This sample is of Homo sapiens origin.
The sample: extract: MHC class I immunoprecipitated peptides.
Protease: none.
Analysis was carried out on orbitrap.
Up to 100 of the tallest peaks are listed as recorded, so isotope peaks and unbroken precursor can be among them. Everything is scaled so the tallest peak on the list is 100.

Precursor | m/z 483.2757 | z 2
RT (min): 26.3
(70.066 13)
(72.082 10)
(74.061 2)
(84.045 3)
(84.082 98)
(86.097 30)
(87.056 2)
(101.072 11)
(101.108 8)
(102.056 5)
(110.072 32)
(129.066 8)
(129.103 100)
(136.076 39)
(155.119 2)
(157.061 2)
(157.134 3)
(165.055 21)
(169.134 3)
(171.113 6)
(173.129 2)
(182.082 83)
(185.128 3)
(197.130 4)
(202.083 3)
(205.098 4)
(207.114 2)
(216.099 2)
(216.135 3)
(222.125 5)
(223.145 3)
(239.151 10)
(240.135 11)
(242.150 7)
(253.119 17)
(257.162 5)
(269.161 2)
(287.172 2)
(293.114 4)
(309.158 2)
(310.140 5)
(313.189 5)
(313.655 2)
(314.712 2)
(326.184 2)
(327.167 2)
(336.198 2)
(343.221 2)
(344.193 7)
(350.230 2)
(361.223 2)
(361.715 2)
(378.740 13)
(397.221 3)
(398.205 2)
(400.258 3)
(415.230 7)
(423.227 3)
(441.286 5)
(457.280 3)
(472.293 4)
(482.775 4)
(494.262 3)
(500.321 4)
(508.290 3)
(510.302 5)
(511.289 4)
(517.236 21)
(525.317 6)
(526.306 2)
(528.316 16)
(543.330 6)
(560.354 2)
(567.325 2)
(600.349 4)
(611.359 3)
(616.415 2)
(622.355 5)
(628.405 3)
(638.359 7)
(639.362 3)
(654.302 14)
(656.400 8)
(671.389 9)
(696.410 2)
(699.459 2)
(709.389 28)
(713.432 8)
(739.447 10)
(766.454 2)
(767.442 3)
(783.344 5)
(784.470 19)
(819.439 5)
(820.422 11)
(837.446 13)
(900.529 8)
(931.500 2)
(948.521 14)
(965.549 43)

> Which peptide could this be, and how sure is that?
KQSKALGAY
Chance of being right: 0.99

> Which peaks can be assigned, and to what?
182.082 y1, 253.119 y2, 310.140 y3, 423.227 y4, 494.262 y5, 622.355 y6, 709.389 y7, 837.446 y8, 257.162 b2, 344.193 b3, 472.293 b4, 543.330 b5, 713.432 b7, 784.470 b8, 819.439 y8-H2O, 820.422 y8-NH3, 239.151 b2-H2O, 240.135 b2-NH3, 326.184 b3-H2O, 327.167 b3-NH3, 525.317 b5-H2O, 526.306 b5-NH3, 696.410 b7-NH3, 766.454 b8-H2O, 767.442 b8-NH3, 101.108 a1, 965.549 precursor, 242.150 internal ALG, 269.161 internal SKA-H2O, 287.172 internal SKA, 313.189 internal ALGA, 400.258 internal SKAL, 415.230 internal QSKA, 84.045 imm(Q-NH3), 84.082 imm(K-NH3), 86.097 imm(L/I), 101.072 imm(Q), 136.076 imm(Y)

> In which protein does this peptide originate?
Intraflagellar transport protein 122 homolog (IFT122, Q9HBG6), residues 1004 to 1012.